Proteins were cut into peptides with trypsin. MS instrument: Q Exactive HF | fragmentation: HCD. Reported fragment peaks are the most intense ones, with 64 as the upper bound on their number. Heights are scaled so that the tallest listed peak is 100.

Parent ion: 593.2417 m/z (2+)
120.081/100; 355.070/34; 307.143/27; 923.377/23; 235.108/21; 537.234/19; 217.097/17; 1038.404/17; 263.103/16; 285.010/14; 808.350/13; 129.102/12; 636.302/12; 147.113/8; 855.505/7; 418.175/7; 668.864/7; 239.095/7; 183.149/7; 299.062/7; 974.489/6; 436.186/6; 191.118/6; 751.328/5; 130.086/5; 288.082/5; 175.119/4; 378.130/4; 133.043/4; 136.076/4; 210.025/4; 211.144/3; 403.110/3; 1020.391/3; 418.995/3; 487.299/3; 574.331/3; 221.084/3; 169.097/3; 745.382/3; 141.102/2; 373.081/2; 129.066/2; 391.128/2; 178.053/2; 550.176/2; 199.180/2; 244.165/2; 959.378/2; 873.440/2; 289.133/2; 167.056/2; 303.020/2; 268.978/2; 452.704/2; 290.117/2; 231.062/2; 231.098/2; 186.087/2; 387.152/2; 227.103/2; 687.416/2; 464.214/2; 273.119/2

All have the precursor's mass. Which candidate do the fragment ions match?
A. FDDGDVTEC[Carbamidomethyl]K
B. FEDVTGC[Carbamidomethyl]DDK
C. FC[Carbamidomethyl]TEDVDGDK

Best fit: A
b and y ions matched: 12 for A, 2 for B and 2 for C.

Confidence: near certain
Ions assigned: imm F at 120.081, y1-H2O at 129.102, y1-NH3 at 130.086, imm C(cam) at 133.043, y1 at 147.113, int DD at 231.062, int TE at 231.098, a2 at 235.108, b2 at 263.103, int DDG at 288.082, y2-H2O at 289.133, y2-NH3 at 290.117, y2 at 307.143, b3 at 378.130, int DGDV at 387.152, int TEC[Carbamidomethyl] at 391.128, int DDGD at 403.110, y3-H2O at 418.175, y3 at 436.186, y4 at 537.234, b5 at 550.176, y5 at 636.302, y6 at 751.328, y7 at 808.350, y8 at 923.377, y9-H2O at 1020.391, y9 at 1038.404
Further peaks fit a co-eluting peptide: AGGSPAPGPETPAISPSKR (3+, m/z 592.98): b2 at 129.066, y1 at 175.119, b3 at 186.087, b4 at 273.119, y4 at 487.299, y5 at 574.331, y6 at 687.416, y8 at 855.505